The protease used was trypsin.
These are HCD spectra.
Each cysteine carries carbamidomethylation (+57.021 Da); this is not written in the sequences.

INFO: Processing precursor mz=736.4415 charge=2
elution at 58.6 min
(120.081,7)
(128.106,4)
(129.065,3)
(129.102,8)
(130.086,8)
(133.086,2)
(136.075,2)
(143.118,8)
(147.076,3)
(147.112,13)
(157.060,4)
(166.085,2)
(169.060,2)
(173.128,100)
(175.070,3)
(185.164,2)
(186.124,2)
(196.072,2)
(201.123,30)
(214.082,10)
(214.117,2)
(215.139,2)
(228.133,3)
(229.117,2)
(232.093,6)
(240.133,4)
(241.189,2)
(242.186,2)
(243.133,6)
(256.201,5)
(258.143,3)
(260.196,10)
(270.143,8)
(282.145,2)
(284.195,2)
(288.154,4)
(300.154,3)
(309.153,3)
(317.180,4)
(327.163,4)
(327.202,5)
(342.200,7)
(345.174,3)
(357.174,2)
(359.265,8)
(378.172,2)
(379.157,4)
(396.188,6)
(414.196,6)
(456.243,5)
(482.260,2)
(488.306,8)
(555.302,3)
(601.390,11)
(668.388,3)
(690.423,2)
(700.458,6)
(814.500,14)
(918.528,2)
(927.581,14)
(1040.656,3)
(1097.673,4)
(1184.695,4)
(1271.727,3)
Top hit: SLSSGLLNVLEVLK
Conf.: high
Mods: none
Monoisotopic mass: 1470.8657 Da
Error: +1.8 ppm
Matched intensity: 77%
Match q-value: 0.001
Neutral mass: 1470.868 Da
Termini: one end was not made by the enzyme
Annotated peaks: a2+ 173.13; b2+ 201.12; y7+ 814.50; y8+ 927.58; y1+ 147.11; y5+ 601.39; SSG-H2O internal 214.08; y2+ 260.20; b3-H2O+ 270.14; y1-H2O+ 129.10; y4+ 488.31; y3+ 359.27; y1-NH3+ 130.09; VLE internal 342.20; LE internal 243.13; y6+ 700.46; b5-H2O+ 414.20; SSG internal 232.09; NVLE internal 456.24; LNV internal 327.20; b3+ 288.15; SS-H2O internal 157.06; SGL-H2O internal 240.13; LSSG internal 345.17; SGL internal 258.14; LN internal 228.13; SS internal 175.07; SS-CO internal 147.08; NV-CO internal 186.12; y2-H2O+ 242.19; NV internal 214.12; LE-CO internal 215.14; GLL internal 284.20; b4-H2O+ 357.17; EV internal 229.12